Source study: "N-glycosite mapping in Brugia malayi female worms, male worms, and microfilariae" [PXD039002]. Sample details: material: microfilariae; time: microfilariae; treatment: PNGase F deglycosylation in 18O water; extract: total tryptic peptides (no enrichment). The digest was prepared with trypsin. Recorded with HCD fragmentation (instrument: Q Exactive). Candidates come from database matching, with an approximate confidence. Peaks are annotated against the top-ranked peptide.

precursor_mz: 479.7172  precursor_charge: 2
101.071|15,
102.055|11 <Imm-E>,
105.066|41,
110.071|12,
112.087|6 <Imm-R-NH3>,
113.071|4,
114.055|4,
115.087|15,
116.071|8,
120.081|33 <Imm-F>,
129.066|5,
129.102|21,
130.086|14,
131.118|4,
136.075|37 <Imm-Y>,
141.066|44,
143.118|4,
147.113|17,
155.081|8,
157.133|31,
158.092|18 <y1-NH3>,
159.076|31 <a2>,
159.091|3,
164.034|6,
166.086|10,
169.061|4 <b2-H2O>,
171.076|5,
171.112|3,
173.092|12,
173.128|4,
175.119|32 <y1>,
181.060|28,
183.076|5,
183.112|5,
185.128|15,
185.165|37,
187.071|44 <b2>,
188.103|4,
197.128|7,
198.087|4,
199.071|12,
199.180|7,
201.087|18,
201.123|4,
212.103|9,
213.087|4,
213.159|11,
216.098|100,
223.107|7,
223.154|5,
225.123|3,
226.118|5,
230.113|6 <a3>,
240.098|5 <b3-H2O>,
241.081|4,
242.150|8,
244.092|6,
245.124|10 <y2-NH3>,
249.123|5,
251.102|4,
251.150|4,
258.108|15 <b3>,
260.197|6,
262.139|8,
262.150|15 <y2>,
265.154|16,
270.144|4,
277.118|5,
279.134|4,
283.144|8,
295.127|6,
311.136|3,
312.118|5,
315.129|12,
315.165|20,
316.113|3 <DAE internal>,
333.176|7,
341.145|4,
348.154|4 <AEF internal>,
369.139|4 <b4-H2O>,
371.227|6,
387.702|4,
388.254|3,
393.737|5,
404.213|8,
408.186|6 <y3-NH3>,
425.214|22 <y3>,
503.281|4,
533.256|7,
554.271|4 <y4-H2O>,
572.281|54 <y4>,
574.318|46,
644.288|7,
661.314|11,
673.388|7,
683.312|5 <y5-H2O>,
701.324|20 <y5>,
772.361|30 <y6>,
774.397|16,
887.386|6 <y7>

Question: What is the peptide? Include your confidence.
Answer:
1) ADAEFYSR (prob. 0.99)

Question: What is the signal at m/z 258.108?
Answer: The signal at m/z 258.108 is annotated b3: the first 3 residues (ADA), charge 1+.

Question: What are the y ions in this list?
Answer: y1, y2, y3, y4, y5, y6 and y7.

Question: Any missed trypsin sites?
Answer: The peptide contains none.

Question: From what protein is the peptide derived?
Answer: BMA-ERL-1 (Bma-erl-1, A0A0J9Y9B3), residues 257 to 264.